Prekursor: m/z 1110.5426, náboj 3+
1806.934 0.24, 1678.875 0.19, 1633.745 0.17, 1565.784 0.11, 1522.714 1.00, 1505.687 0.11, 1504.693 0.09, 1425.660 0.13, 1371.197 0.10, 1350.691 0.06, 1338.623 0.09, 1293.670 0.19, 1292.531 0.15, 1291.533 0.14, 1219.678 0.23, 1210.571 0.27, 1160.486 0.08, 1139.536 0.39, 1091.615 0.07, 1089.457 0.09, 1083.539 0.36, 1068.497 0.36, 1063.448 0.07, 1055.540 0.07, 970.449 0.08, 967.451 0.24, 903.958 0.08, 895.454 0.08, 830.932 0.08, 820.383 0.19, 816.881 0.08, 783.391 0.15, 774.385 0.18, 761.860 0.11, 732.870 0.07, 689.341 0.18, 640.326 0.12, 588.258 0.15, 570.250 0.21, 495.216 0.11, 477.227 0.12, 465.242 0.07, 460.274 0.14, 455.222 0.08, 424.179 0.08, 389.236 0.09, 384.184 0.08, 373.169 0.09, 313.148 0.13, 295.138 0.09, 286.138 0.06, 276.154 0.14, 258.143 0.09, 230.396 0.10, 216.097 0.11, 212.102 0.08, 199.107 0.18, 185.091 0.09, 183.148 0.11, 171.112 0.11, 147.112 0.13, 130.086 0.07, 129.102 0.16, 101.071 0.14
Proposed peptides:
- TPSSSQPERLPIGNTIQPSQAATFMNDAIEK with an M+1 precursor (prob. 0.90)
Mods: none
Elemental formula: C142H230N40O50S
Calculated mass: 3327.6405 Da
Cleavages seen: 24 of 30
Protein match: U4/U6 small nuclear ribonucleoprotein Prp3 (PRPF3, O43395)
Protein's organism: Homo sapiens
Precursor neutral mass: 3328.606 Da (M+1 peak)
Residues the ladder does not order: T1-P2, S5-Q6, P7-R9, P11-I12, N26-D27
Annotation: 1522.714 y14+, 1139.536 y10+, 1068.497 y9+, 1083.539 b10+, 1210.571 y11+, 1806.934 b17+, 967.451 y8+, 570.250 b6-H2O+, 820.383 y7+, 1293.670 b12+, 1678.875 b16+, 689.341 y6+, 774.385 b15-H2O++, 199.107 b2+, 1633.745 y15-NH3+, 129.102 y1-H2O+, 588.258 b6+, 783.391 b15++, 276.154 y2+, 101.071 immonium Q, 460.274 y4+, 1425.660 y13+, 313.148 internal SQP, 147.112 y1+, 216.097 internal SQ, 1565.784 b15+, 1505.687 y14-NH3+, 171.112 a2+, 761.860 y14++, 1371.197 y25++, 1504.693 y14-H2O+, 295.138 internal SQP-H2O, 258.143 a3+, 185.091 internal PS, 1338.623 y12+, 373.169 b4+, 389.236 y3+, 970.449 b9+, 903.958 b17++, 384.184 internal PSQA, 895.454 b17-NH3++, 830.932 b16-H2O++, 816.881 y15-H2O++, 455.222 internal PSQAA, 130.086 y1-NH3+, 732.870 b14++, 1055.540 a10+, 1350.691 b13+, 286.138 b3+

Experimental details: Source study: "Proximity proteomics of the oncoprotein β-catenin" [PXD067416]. The sample derives from Homo sapiens. Recorded for this sample: strain: HEK293T; material: cells, streptavidin pull-down of biotinylated proteins; treatment: biotin; dose: 500 µM biotin; time: 3 h biotin labelling; medium: DMEM with 10% fetal bovine serum. Digestion was done with trypsin. MS instrument: LTQ Orbitrap Velos | fragmentation: HCD.